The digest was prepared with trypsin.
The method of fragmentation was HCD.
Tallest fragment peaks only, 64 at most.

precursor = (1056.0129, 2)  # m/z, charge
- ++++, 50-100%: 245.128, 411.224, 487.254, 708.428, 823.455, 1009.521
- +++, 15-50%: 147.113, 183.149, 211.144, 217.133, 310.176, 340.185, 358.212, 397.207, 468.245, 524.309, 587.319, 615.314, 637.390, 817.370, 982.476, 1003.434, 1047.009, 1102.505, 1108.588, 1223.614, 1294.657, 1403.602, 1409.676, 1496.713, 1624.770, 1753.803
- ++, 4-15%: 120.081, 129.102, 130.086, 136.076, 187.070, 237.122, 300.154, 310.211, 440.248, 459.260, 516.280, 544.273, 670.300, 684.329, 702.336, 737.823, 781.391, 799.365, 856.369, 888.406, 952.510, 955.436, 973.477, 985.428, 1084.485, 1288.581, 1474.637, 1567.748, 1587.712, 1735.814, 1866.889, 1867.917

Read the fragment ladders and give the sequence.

The precursor m/z of 1056.0129 at charge 2+ translates to a neutral mass of 2110.011 Da.

Series: y; read from: C-terminus; start: water plus a proton (19.018):
y1 147.113: +128.095 = K
y2 310.176: +163.063 = Y
y3 411.224: +101.048 = T
y4 524.309: +113.085 = L/I
y5 637.390: +113.081 = L/I
y6 708.428: +71.038 = A
y7 823.455: +115.027 = maybe D
y ion 1009.521: +186.066 = a gap consistent with W, or A + D, or E + G
y ion 1108.588: +99.067 = V
y ion 1223.614: +115.026 = D
y ion 1294.657: +71.043 = A
y ion 1409.676: +115.019 = D
y ion 1496.713: +87.037 = S
y ion 1567.748: +71.035 = A
y ion 1624.770: +57.022 = G
y ion 1753.803: +129.033 = E
y ion 1866.889: +113.086 = L/I
Delta (MH+ - last y): 244.13 = a gap consistent with F + P, or L/I + M

b series from the N-terminal end, starting value H+ (1.007):
b2 245.128: +244.121 = a gap consistent with F + P, or L/I + M
b3 358.212: +113.084 = L/I
b4 487.254: +129.042 = E
b5 544.273: +57.019 = G
b6 615.314: +71.041 = A
b8 817.370: +202.056 = a gap consistent with D + S
b9 888.406: +71.036 = A
b10 1003.434: +115.028 = D
b11 1102.505: +99.071 = V
b ion 1288.581: +186.076 = a gap consistent with W, or A + D, or E + G
b ion 1403.602: +115.021 = maybe D
b ion 1474.637: +71.035 = A
b ion 1587.712: +113.075 = L/I

From these steps alone: (244.121 Da)LEGASDADV(186.076 Da)(115.021 Da)ALLTYK. I and L are not distinguished.

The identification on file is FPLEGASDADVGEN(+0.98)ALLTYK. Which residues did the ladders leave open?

244.121 Da is FP, whose residues add up to 244.121.
186.076 Da is GE, whose residues add up to 186.064.
115.021 Da is N(+0.98), whose residues add up to 115.027.
Its calculated mass is 2110.011 Da, and the precursor gives 2110.011.

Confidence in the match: 0.99
Fragment annotation:
- 120.081: F immonium
- 129.102: y1-H2O
- 130.086: y1-NH3
- 136.076: Y immonium
- 147.113: y1
- 183.149: internal PL-CO
- 187.070: internal EG
- 211.144: internal PL
- 217.133: a2
- 245.128: b2
- 300.154: internal LEG
- 310.176: y2
- 340.185: internal PLE
- 358.212: b3
- 397.207: internal PLEG
- 411.224: y3
- 459.260: a4
- 468.245: internal PLEGA
- 487.254: b4
- 516.280: a5
- 524.309: y4
- 544.273: b5
- 587.319: a6
- 615.314: b6
- 637.390: y5
- 684.329: b7-H2O
- 708.428: y6
- 799.365: b8-H2O
- 817.370: b8
- 823.455: y7
- 888.406: b9
- 973.477: y19-H2O++
- 982.476: y19++
- 985.428: b10-H2O
- 1003.434: b10
- 1009.521: y9
- 1047.009: parent-H2O++
- 1084.485: b11-H2O
- 1102.505: b11
- 1108.588: y10
- 1223.614: y11
- 1288.581: b13
- 1294.657: y12
- 1403.602: b14
- 1409.676: y13
- 1474.637: b15
- 1496.713: y14
- 1567.748: y15
- 1587.712: b16
- 1624.770: y16
- 1735.814: y17-H2O
- 1753.803: y17
- 1866.889: y18